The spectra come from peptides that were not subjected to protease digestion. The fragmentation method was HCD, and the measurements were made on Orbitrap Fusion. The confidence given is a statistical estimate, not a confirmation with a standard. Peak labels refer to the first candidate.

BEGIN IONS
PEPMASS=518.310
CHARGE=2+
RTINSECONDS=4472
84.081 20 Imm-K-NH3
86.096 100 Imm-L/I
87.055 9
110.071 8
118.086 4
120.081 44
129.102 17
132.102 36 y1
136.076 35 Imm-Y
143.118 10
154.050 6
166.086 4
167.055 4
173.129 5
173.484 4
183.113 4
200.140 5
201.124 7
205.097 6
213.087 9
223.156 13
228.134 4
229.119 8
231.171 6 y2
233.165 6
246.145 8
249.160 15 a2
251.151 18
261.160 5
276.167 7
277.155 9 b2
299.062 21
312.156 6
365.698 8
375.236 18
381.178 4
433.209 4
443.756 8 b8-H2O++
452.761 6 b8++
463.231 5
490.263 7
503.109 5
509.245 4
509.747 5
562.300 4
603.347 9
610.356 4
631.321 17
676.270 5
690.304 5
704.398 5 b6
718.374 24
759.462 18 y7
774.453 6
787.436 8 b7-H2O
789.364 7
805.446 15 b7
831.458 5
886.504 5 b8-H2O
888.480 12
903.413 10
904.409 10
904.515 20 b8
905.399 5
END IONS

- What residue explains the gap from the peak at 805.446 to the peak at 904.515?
  The observed gap, 99.069, agrees with the residue mass of valine (V), 99.068.

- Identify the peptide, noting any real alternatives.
  YLDKLATVI
Confidence: very strong
Probably mixed in: FGIDLDTRV, 2+, precursor 518.28. Ions: y1 at 118.086, b2 at 205.097, y3 at 375.236, b4 at 433.209, y4 at 490.263, y5 at 603.347, y6 at 718.374, y7 at 831.458, y8 at 888.480